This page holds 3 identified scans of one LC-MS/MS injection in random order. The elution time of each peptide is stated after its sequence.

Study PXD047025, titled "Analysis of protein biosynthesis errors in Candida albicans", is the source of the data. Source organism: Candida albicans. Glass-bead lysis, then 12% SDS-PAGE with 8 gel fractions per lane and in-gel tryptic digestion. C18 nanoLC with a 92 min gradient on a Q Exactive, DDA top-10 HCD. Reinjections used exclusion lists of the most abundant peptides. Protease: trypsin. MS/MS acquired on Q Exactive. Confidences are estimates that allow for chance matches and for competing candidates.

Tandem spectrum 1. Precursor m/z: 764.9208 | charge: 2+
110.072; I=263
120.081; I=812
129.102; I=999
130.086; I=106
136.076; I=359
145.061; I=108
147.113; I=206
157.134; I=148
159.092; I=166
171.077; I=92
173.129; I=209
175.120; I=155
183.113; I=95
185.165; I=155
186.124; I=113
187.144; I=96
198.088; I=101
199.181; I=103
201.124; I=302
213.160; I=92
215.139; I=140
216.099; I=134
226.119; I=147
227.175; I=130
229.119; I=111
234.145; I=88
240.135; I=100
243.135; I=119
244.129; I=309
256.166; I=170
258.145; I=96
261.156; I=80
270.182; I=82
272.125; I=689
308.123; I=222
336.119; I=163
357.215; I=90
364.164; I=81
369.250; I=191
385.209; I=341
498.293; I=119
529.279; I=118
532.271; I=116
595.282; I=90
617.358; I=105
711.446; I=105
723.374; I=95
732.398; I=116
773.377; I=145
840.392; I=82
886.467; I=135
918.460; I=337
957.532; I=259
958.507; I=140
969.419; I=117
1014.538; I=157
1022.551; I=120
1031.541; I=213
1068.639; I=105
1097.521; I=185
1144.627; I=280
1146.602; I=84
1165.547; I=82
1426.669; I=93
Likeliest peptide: DGVIILWDLN(deam)KNK - 85% or DGVIILWDLNKN(deam)K - 10%
Fragment annotation (best match): {"y1-H2O": 129.102, "y1-NH3": 130.086, "a2": 145.061, "y1": 147.113, "imm. W": 159.092, "a3": 244.129, "y2": 261.156, "GVI internal": 270.182, "b3": 272.125, "a4": 357.215, "b4": 385.209, "b5": 498.293, "y5": 617.358, "y6": 732.398, "y7": 918.460, "y8-NH3": 1014.538, "y8": 1031.541, "y9": 1144.627}
Eluted at 66.6 min

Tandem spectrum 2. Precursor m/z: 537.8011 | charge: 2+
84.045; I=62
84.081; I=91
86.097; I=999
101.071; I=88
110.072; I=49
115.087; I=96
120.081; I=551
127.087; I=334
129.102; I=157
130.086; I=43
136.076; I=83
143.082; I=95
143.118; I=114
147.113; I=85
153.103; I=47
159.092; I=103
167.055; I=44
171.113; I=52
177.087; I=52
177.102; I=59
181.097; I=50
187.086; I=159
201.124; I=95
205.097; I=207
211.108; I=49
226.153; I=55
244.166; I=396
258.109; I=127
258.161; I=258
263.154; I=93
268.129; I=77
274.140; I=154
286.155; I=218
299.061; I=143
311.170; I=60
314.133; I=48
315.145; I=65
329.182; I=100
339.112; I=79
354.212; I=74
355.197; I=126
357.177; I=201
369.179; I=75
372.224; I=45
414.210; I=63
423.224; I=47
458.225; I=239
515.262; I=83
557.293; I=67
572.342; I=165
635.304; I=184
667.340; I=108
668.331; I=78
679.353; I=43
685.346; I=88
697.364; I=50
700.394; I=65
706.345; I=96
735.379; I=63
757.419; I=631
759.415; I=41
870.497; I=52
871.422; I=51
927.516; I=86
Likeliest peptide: FGIGQSIQPK - 99%
Fragment annotation: {"imm. Q-NH3": 84.045, "imm. K-NH3": 84.081, "imm. L/I": 86.097, "imm. Q": 101.071, "imm. F": 120.081, "y1-H2O": 129.102, "y1-NH3": 130.086, "GI-CO internal": 143.118, "y1": 147.113, "GI internal": 171.113, "a2": 177.102, "b2-H2O": 187.086, "SI internal": 201.124, "b2": 205.097, "y2-H2O": 226.153, "y2": 244.166, "QSI-H2O internal": 311.170, "QSI internal": 329.182, "y3-H2O": 354.212, "y3-NH3": 355.197, "y3": 372.224, "y5": 572.342, "y6": 700.394, "y7": 757.419, "y8": 870.497, "y9": 927.516}
Eluted at 36.1 min

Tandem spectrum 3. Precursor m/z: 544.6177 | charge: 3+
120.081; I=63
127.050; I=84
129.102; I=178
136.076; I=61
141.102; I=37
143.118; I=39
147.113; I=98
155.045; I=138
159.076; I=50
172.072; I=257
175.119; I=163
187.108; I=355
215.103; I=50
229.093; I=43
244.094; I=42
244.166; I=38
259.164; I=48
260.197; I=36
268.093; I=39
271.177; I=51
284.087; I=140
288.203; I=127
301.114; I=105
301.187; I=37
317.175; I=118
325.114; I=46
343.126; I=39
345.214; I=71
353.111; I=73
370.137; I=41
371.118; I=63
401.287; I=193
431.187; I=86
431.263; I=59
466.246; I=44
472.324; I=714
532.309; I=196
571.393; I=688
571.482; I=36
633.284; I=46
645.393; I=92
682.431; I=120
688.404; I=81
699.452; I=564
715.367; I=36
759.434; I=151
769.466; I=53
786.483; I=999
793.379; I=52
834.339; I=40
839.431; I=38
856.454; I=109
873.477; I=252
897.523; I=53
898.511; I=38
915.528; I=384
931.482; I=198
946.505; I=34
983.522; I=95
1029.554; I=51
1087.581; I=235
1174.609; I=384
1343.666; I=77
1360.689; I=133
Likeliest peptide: TGIWSGVD(cam)ASQKPTK - 90%
Fragment annotation: {"y1-H2O": 129.102, "y1": 147.113, "b2": 159.076, "a3": 244.166, "y5²⁺": 301.187, "y3": 345.214, "y8²⁺": 466.246, "y6": 688.404, "y7": 759.434, "y8": 931.482, "y10": 1087.581, "y11": 1174.609, "y12-NH3": 1343.666, "y12": 1360.689}
Eluted at 30.7 min